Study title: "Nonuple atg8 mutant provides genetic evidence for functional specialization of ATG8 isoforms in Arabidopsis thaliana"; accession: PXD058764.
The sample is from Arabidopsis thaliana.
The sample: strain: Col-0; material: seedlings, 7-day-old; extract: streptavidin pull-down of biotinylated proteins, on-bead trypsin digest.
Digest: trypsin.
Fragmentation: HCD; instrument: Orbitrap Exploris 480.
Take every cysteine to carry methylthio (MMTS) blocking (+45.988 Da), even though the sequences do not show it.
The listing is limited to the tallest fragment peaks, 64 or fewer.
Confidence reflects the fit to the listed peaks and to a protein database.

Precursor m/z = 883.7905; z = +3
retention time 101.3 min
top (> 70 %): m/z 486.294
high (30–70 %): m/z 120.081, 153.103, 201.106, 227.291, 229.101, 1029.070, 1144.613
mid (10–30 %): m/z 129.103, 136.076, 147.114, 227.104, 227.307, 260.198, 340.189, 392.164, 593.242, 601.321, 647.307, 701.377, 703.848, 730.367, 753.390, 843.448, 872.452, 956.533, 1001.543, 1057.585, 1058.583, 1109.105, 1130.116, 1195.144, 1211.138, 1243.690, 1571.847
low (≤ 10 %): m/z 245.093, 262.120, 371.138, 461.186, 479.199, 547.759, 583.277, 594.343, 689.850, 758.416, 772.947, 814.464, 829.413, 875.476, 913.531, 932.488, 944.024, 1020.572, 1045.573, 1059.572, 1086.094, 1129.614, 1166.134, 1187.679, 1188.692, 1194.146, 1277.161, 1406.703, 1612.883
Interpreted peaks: 147.114 (y1) | 260.198 (y2) | 486.294 (y4) | 601.321 (y5) | 730.367 (y6) | 843.448 (y7) | 956.533 (y8) | 1057.585 (y9) | 1144.613 (y10) | 1243.690 (y11) | 1612.883 (y15) | 875.476 (y16^2) | 1029.070 (y19^2) | 1086.094 (y20^2) | 1129.614 (y21^2) | 1211.138 (y22^2) | 229.101 (b2) | 392.164 (b3) | 479.199 (b4) | 593.242 (b5) | 547.759 (b10^2) | 583.277 (b11^2) | 647.307 (b12^2) | 1406.703 (b13) | 703.848 (b13^2) | 753.390 (b14^2) | 129.103 (y1-H2O) | 461.186 (b4-H2O) | 201.106 (a2) | 227.104 (internal PE) | 340.189 (internal PEL) | 136.076 (imm. Y) | 1130.116 (y21^2 isotope)
Top hit: PMYSNPPLHGAQLVSTILEDPELK
Probability correct: 0.99
PTMs: none | Chemical formula: C119H189N29O37S | Precursor mass error: -0.9 ppm | Explained intensity: 65% | Bond coverage: 19 of 23 | Observed mass: 2648.350 Da | Order not fixed by the main ion series: P1-M2, P6-L8, P21-E22